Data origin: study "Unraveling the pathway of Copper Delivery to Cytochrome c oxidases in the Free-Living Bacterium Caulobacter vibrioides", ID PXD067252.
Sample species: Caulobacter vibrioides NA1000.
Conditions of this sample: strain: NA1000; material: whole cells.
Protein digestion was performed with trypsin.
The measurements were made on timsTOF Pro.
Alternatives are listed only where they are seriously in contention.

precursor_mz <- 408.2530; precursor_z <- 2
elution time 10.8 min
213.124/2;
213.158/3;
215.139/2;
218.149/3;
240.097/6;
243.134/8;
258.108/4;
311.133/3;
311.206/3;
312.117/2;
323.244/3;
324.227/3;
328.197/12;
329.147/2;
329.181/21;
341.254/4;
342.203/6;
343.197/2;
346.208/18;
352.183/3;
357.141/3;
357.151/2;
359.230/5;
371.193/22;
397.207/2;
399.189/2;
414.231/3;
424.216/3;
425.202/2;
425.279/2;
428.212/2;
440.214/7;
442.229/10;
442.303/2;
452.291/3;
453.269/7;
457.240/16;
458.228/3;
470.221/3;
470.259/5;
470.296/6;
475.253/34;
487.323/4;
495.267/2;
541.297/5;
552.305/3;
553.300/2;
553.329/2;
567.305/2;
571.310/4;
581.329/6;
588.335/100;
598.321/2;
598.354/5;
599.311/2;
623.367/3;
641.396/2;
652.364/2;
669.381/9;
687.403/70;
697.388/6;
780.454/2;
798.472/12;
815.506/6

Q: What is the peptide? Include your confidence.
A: KVLEQAK
Chance of being right: 99%
Could also be: none found

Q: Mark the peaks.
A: int. VL 213.158 | int. LE-CO 215.139 | y2 218.149 | int. EQ-H2O 240.097 | int. LE 243.134 | int. EQ 258.108 | int. EQA-H2O 311.133 | b3-H2O 323.244 | b3-NH3 324.227 | y3-H2O 328.197 | int. EQA 329.147 | y3-NH3 329.181 | b3 341.254 | int. VLE 342.203 | y3 346.208 | int. LEQ 371.193 | int. LEQA 442.229 | a4 442.303 | b4-H2O 452.291 | b4-NH3 453.269 | y4-H2O 457.240 | y4-NH3 458.228 | int. VLEQ 470.259 | b4 470.296 | y4 475.253 | y5-NH3 571.310 | b5-NH3 581.329 | y5 588.335 | b5 598.354 | b6-NH3 652.364 | y6 687.403

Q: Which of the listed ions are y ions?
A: y2, y3, y4, y5 and y6.

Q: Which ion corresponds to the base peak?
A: Assignment for m/z 588.335: y5, i.e. the last 5 residues (LEQAK), charge 1+.

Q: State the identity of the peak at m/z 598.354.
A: The identity of the m/z 598.354 peak is b5: the first 5 residues (KVLEQ), charge 1+.